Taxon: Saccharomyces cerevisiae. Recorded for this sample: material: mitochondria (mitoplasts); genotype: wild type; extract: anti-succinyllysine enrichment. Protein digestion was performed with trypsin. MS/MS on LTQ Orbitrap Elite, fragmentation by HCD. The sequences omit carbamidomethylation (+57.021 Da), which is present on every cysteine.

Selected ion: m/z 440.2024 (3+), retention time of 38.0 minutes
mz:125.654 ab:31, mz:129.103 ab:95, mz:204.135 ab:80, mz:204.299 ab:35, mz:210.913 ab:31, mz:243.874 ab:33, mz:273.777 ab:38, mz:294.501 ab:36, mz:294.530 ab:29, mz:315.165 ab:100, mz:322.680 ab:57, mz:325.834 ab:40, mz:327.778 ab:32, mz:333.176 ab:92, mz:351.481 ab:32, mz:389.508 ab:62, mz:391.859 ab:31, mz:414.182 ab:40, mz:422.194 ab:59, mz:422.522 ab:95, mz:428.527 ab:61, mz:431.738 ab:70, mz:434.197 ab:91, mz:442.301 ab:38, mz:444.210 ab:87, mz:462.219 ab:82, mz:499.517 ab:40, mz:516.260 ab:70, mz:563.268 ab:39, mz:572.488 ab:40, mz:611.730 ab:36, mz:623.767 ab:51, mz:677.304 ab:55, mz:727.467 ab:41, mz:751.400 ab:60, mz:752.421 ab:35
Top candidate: EHFK(succ)NTEEGK
Est. probability: 99%
Mods: succinylation on K4; Elemental formula: C56H83N15O22; Theoretical neutral mass: 1317.5837 Da; Share of listed intensity explained: 39%; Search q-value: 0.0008; From protein: Cytochrome b-c1 complex subunit 6, mitochondrial (QCR6, P00127); Location: 83-92; Species: Saccharomyces cerevisiae; Measured neutral mass: 1317.585 Da
Peak labels:
mz:125.654 ab:31 none, mz:129.103 ab:95 y1-H2O, mz:204.135 ab:80 y2, mz:204.299 ab:35 none, mz:210.913 ab:31 none, mz:243.874 ab:33 none, mz:273.777 ab:38 none, mz:294.501 ab:36 none, mz:294.530 ab:29 none, mz:315.165 ab:100 y3-H2O, mz:322.680 ab:57 none, mz:325.834 ab:40 none, mz:327.778 ab:32 none, mz:333.176 ab:92 y3, mz:351.481 ab:32 none, mz:389.508 ab:62 none, mz:391.859 ab:31 none, mz:414.182 ab:40 b3, mz:422.194 ab:59 none, mz:422.522 ab:95 none, mz:428.527 ab:61 none, mz:431.738 ab:70 none, mz:434.197 ab:91 prec-H2O^3+, mz:442.301 ab:38 none, mz:444.210 ab:87 y4-H2O, mz:462.219 ab:82 y4, mz:499.517 ab:40 none, mz:516.260 ab:70 none, mz:563.268 ab:39 y5, mz:572.488 ab:40 none, mz:611.730 ab:36 none, mz:623.767 ab:51 none, mz:677.304 ab:55 y6, mz:727.467 ab:41 none, mz:751.400 ab:60 none, mz:752.421 ab:35 none